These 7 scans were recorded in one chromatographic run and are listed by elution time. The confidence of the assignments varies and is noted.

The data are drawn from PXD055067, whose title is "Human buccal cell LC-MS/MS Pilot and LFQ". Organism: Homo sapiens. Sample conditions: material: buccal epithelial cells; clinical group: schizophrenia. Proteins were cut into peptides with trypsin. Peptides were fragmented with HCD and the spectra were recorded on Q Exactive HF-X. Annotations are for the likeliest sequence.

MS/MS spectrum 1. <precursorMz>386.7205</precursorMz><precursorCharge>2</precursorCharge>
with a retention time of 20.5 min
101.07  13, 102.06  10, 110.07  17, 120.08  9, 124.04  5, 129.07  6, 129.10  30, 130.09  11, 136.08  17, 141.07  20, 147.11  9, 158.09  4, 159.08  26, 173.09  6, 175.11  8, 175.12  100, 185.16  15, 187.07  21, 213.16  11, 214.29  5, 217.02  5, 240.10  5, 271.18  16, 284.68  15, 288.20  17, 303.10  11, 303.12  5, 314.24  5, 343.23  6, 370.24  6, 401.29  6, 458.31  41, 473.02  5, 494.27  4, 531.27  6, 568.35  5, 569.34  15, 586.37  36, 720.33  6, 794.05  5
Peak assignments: y(1) +R at 175.12, y(2) +L at 288.20, y(3) +L at 401.29, y(4) +G at 458.31, y(5) +Q at 586.37, b(2) +GE at 187.07, y(1)-17 at 158.09, y(2)-17 at 271.18, y(5)-17 at 569.34, a(2) at 159.08, immonium Q at 101.07, immonium E at 102.06
Peptide: GEQGLLR (0.98)
Neutral mass: 771.426 Da

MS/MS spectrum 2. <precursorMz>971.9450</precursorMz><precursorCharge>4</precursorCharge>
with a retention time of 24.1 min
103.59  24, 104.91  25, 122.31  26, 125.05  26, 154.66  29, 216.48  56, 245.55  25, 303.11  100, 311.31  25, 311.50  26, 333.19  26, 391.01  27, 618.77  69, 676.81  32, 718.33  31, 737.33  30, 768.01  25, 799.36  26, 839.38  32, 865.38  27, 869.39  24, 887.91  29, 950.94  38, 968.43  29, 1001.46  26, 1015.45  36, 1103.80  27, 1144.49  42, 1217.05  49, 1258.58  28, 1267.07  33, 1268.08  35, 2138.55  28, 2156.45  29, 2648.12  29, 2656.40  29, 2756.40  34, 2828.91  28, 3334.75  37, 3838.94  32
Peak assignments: y(3) +TGR at 333.19, y(9) at 1015.45, y(10) +E at 1144.49, y(18)^2+ at 950.94, y(19)^2+ +T at 1001.46, y(25)^2+ at 1267.07, b(6) at 737.33, b(7) +Q at 865.38, b(12)^2+ at 676.81, b(15)^2+ +TGS at 799.36, y(8)-18 at 869.39, b(13)-18^2+ at 718.33
Peptide: EQDRAHQTGETVTGSGTQTQAGATQTVEQDSSHQTGR (0.90)
Species: Homo sapiens
Neutral mass: 3883.751 Da

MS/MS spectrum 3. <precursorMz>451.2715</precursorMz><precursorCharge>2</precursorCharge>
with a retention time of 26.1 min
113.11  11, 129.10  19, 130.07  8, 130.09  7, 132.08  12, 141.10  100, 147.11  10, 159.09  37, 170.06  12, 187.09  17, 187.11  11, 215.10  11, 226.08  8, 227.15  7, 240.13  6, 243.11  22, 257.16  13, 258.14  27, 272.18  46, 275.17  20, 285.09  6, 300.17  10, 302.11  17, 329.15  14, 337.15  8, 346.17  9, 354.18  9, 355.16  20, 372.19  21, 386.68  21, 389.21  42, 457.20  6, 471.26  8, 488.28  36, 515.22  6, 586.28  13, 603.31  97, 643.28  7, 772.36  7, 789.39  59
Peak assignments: y(1) +K at 147.11, y(1)-18 at 129.10, y(1)-17 at 130.09
Peptide: KDLDGLIK (0.55)
Neutral mass: 900.528 Da
Looks chimeric with: IWDVNQK (2+, m/z 451.74): y(2) at 275.17, b(2) at 300.17, y(3) at 389.21, y(4) at 488.28, y(5) at 603.31, y(6) at 789.39

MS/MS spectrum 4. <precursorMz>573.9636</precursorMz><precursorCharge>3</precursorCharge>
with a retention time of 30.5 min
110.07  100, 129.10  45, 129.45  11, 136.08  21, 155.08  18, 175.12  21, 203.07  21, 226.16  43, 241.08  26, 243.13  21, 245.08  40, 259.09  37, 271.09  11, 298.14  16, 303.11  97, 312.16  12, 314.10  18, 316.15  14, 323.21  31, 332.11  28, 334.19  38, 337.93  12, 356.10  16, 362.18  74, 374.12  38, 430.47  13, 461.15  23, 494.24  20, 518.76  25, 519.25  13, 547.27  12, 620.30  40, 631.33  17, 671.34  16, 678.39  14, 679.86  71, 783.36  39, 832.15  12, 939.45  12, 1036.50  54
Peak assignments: y(1) +R at 175.12, y(4) +ETN at 519.25, y(5) +T at 620.30, y(6) +Y at 783.36, y(8) +GV at 939.45, y(9) +P at 1036.50, y(9)^2+ at 518.76, y(11)^2+ +PK at 631.33, y(12)^2+ +P at 679.86, b(3) +[-17.0265]-QIH at 362.18, y(12)-17^2+ at 671.34, a(3) at 334.19, internal-PG at 155.08, internal-PK at 226.16, internal-PPK at 323.21, immonium H at 110.07, immonium Y at 136.08
Peptide: [-17.0265]-QIHPPKPGVYTETNR (0.99)
Species: Homo sapiens
Neutral mass: 1718.869 Da

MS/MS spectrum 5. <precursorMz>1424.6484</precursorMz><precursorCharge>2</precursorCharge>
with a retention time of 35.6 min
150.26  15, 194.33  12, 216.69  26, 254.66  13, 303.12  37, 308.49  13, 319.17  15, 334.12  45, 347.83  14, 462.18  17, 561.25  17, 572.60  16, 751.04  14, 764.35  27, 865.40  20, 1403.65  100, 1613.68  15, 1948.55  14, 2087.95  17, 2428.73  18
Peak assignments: y(3) +SGR at 319.17, y(8) at 764.35, y(9) +T at 865.40, y(15) at 1403.65, b(2) +WM[+15.9949] at 334.12, b(3) +Q at 462.18, b(4) +V at 561.25
Peptide: WM[+15.9949]QVSNPEAGETVPGGQAQTGASTESGR (0.90)
Species: Homo sapiens
Neutral mass: 2847.282 Da

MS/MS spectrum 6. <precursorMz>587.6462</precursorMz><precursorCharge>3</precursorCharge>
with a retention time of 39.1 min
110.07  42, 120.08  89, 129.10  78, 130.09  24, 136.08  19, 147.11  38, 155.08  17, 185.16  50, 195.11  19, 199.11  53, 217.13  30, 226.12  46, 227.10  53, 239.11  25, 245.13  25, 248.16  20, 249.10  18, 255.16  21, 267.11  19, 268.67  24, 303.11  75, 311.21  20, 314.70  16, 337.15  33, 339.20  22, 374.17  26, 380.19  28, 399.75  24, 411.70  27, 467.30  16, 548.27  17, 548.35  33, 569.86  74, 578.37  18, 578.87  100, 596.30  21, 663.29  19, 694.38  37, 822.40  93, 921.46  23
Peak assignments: y(1) +K at 147.11, y(2) +T at 248.16, y(5) +QGY at 596.30, y(7) +PE at 822.40, y(7)^2+ at 411.70, y(8) +V at 921.46, y(13)^2+ at 694.38, b(2) +FP at 245.13, b(3) +E at 374.17, y(1)-18 at 129.10, y(1)-17 at 130.09, a(2) at 217.13, internal-PGA at 226.12, internal-PGAI at 339.20, internal-PGAIK at 467.30, immonium F at 120.08, immonium Y at 136.08
Peptide: FPEPGAIKVPEQGYTK (0.90)
Species: Homo sapiens
Neutral mass: 1759.917 Da

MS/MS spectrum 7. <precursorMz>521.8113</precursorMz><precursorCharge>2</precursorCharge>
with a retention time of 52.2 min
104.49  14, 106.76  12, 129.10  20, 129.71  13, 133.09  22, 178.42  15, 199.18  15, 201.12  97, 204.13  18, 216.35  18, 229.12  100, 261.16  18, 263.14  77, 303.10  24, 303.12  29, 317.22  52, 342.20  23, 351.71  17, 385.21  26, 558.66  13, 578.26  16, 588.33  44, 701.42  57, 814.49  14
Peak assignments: y(2) +GK at 204.13, y(3) +L at 317.22, y(6) +AAE at 588.33, y(7) +L at 701.42, y(8) +L at 814.49, b(2) +DL at 229.12, b(3) +L at 342.20, y(1)-18 at 129.10, a(2) at 201.12, internal-LAAE at 385.21
Peptide: DLLLAAELGK (0.99)
Species: Homo sapiens
Neutral mass: 1041.608 Da